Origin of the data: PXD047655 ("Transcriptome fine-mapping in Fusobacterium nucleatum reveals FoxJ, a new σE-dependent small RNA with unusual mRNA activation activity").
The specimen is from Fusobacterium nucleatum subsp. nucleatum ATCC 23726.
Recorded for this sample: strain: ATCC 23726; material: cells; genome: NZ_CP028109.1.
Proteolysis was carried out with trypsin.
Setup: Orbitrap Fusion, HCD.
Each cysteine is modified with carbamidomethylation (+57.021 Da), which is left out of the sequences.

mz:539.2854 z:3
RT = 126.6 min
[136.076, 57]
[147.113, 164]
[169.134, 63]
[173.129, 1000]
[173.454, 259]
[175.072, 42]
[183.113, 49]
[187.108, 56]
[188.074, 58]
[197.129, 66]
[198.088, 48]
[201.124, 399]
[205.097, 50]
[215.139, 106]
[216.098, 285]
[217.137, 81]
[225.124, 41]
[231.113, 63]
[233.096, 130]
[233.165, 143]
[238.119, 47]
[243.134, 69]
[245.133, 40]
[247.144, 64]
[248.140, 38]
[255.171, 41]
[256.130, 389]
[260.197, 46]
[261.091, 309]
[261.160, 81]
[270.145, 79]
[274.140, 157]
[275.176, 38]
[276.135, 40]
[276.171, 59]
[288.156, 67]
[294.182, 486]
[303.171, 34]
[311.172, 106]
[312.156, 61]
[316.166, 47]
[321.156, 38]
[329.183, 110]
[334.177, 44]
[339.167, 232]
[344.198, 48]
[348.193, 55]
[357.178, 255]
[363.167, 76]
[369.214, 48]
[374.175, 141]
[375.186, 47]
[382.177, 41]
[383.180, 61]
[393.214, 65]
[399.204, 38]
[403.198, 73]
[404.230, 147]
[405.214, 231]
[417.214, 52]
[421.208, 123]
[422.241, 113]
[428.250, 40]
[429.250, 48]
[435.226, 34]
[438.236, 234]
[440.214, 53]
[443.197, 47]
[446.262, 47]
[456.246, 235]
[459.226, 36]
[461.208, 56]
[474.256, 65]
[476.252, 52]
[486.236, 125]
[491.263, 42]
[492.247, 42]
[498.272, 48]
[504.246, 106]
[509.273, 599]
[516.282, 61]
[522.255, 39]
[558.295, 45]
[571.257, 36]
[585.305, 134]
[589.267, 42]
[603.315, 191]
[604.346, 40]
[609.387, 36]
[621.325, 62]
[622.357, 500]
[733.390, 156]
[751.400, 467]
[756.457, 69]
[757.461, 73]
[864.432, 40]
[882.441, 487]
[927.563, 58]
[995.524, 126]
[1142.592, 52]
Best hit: TVSSVFIMELSQFK (99%)
Molecular formula: C74H118N16O22S
Error: +1.0 ppm
Intensity explained: 76%
Protein match: Phosphate acetyltransferase (pta, D5RD20)
Taxon: Fusobacterium nucleatum
Stretches of unproven order: T1-V2
Peak labels: 147.11 y1; 173.13 a2; 175.07 int. SS; 183.11 b2-18; 187.11 int. VS; 198.09 int. SQ-18; 201.12 b2; 215.14 int. EL-28; 216.10 int. SQ; 217.14 int. IM-28; 225.12 int. EL-18; 233.10 int. ME-28; 233.17 int. FI-28; 243.13 int. EL; 245.13 int. IM; 247.14 int. VF; 248.14 int. QF-28; 256.13 int. VSS-18; 261.09 int. ME; 261.16 int. FI; 270.15 b3-18; 274.14 int. VSS; 276.14 int. QF; 276.17 y2-18; 288.16 b3; 294.18 y2; 303.17 y5-17^2+; 311.17 int. LSQ-18; 316.17 int. SVF-18; 329.18 int. LSQ; 334.18 int. SVF; 357.18 b4-18; 363.17 int. SQF; 374.18 int. IME; 375.19 b4; 404.23 y3-18; 405.21 y3-17; 421.21 int. SSVF; 422.24 y3; 446.26 a5; 456.25 b5-18; 461.21 int. MELS; 474.26 b5; 476.25 int. LSQF; 491.26 y4-18; 492.25 y4-17; 509.27 y4; 603.32 b6-18; 604.35 y5-18; 621.33 b6; 622.36 y5; 733.39 y6-18; 751.40 y6; 864.43 y7-18; 882.44 y7; 995.52 y8; 1142.59 y9